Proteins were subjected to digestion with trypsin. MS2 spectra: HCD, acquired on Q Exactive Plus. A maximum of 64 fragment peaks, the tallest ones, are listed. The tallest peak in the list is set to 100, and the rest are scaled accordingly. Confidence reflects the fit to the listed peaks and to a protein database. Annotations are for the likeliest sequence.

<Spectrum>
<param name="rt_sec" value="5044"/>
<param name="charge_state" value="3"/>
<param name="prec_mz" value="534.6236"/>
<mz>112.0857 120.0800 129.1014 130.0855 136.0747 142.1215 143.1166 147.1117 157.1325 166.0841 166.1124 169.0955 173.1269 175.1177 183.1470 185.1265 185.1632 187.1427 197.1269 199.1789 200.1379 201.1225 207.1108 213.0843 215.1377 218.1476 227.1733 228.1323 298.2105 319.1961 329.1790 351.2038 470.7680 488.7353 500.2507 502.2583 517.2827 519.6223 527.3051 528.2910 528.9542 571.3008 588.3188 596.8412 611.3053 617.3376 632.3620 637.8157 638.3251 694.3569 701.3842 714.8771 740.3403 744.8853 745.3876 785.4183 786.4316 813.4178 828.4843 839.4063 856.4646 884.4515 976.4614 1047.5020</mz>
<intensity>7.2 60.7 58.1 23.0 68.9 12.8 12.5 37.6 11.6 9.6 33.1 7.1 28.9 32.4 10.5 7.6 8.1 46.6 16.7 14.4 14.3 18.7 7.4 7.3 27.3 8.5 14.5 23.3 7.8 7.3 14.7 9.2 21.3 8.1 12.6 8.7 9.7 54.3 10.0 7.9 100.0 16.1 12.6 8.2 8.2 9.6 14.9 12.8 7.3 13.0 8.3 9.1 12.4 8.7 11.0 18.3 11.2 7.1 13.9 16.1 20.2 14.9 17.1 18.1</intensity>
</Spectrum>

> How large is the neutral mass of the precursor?
In daltons, 1600.849, from (m/z − 1.00728) × 3.

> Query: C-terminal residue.
K, lysine.

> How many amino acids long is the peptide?
14 residues long.

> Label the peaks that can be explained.
immonium Y: 136.0747
y1-H2O: 129.1014
a2: 187.1427
y1: 147.1117
b2: 215.1377
y1-NH3: 130.0855
y2-NH3: 201.1225
y9: 1047.5020
y8: 976.4614
b2-H2O: 197.1269
y7: 839.4063
int TIN: 329.1790
y2-H2O: 200.1379
y12^2+: 694.3569
y11^2+: 637.8157
y6: 740.3403
y13^2+ 13C: 745.3876
y13^2+: 744.8853
y2: 218.1476
y5: 611.3053
y8^2+: 488.7353
y3: 319.1961

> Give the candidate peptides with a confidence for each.
#1 ITINIAHVEYETAK (confident)

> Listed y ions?
y1, y2, y3, y5, y6, y7, y8, y9, y11, y12 and y13.

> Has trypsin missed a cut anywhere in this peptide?
Zero.

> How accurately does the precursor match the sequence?
The expected m/z is 534.6226, making the error +1.8 ppm.

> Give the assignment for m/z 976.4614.
m/z 976.4614 = y8; the last 8 residues (HVEYETAK), charge 1+.